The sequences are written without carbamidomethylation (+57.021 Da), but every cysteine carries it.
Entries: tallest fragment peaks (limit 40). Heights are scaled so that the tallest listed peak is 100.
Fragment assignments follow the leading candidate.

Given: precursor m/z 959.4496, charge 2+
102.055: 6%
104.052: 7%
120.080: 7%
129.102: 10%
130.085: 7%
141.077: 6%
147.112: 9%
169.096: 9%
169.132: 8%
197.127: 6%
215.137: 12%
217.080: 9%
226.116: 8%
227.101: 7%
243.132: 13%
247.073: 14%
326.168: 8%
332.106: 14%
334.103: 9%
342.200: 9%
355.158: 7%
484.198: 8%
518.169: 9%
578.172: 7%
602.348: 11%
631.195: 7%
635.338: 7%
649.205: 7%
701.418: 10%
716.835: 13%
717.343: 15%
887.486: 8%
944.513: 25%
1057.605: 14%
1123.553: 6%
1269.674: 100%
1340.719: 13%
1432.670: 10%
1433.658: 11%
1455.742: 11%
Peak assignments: y1 +K 147.112, y5 602.348, y6 +V 701.418, y7 +W 887.486, y8 +G 944.513, y9 +L 1057.605, y11 +PD 1269.674, y11++ 635.338, y12 +A 1340.719, y13 +D 1455.742, b2 +MD 247.073, b3 +S 334.103, b5 +ED 578.172, b6 +A 649.205, y1-H2O 129.102, y1-NH3 130.085, b6-H2O 631.195, int. AP 169.096, int. EL-CO 215.137, int. SE 217.080, int. EL 243.132, int. PDL 326.168, int. DSE 332.106, int. ELV 342.200, imm(E) 102.055, imm(M) 104.052
Putative IDs:
* MDSEDAPDLGWVNELVK - almost certain
Theoretical neutral mass: 1916.8826 Da; Backbone bonds with an ion: 11 of 16; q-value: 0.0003

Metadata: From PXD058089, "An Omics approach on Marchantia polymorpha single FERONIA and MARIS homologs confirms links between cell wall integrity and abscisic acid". In terms of species, the sample is from Marchantia polymorpha. Recorded for this sample: run type: fraction series; material: thallus with rhizoids; pooled conditions: Tak-1, Tak-2, Mpfer-1, Mpmri-1; extract: strong cation exchange fractionation; fraction: SCX fraction 5. The protease used was trypsin. Acquisition details: instrument Q Exactive Plus, fragmentation HCD.